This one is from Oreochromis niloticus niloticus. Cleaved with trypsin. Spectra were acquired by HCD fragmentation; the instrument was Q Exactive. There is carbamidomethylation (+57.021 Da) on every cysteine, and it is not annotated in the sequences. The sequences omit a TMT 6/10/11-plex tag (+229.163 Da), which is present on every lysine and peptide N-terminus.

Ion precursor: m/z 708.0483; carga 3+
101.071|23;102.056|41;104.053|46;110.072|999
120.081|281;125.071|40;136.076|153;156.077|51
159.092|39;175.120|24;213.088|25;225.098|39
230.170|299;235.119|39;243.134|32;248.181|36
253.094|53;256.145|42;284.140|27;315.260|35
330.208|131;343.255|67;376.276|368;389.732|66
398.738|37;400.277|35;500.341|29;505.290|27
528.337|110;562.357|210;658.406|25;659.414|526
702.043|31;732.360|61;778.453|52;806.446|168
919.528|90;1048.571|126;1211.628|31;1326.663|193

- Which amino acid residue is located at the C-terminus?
  Lysine (K).

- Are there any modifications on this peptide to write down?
  Modifications to report: none.

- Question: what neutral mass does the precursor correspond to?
  It is 2121.123 Da, since (m/z − 1.00728) × 3 gives that value.

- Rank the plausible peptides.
  LGQMFLEYDHPWK
Match confidence: 0.99

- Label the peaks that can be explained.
  immonium Q (101.071); immonium E (102.056); immonium M (104.053); immonium H (110.072); immonium F (120.081); immonium Y (136.076); immonium W (159.092); int DH-CO (225.098); intact tag (230.170); int HP (235.119); int LE (243.134); int DH (253.094); int PW-CO (256.145); int PW (284.140); a1 (315.260); y3²⁺ (330.208); b1 (343.255); y1 (376.276); y4²⁺ (398.738); b2 (400.277); a3 (500.341); b3 (528.337); y2 (562.357); y3 (659.414); p-H2O³⁺ (702.043); b10²⁺ (732.360); y4-H2O (778.453); b5 (806.446); b6 (919.528); b7 (1048.571); b8 (1211.628); b9 (1326.663)

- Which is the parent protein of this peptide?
  NCK associated protein 1 like (NCKAP1L, A0A669EQ98), residues 172 to 184.